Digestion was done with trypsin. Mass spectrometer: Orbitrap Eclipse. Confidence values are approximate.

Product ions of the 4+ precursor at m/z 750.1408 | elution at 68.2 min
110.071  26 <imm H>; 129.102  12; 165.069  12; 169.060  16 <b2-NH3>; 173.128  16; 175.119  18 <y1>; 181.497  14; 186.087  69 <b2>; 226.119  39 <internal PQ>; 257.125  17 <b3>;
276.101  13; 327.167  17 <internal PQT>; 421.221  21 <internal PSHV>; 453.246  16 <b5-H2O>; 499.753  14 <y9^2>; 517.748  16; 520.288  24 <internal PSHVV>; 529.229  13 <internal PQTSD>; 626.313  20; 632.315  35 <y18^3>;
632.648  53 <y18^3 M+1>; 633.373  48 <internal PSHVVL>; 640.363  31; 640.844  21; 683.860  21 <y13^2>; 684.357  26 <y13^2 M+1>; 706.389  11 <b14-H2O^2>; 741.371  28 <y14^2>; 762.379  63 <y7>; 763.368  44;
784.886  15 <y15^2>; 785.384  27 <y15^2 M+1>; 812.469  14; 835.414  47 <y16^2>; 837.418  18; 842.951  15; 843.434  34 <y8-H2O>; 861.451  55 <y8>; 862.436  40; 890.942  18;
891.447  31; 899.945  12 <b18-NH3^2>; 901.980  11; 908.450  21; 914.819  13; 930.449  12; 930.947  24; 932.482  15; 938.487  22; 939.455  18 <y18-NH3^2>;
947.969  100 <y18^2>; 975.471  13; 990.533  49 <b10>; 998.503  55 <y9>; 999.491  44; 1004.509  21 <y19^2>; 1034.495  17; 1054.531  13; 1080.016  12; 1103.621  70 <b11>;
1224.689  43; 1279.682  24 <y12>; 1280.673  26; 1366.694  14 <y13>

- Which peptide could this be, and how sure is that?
  #1 GQATLPSHVVLPQTSDSPAIHVTAEASQR | very high, 99%

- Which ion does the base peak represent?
  The peak at m/z 947.969 is y18^2: the last 18 residues (PQTSDSPAIHVTAEASQR), charge 2+.

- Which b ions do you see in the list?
  b2, b3, b10 and b11.

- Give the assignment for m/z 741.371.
  The signal at m/z 741.371 corresponds to y14^2, namely the last 14 residues (DSPAIHVTAEASQR), charge 2+.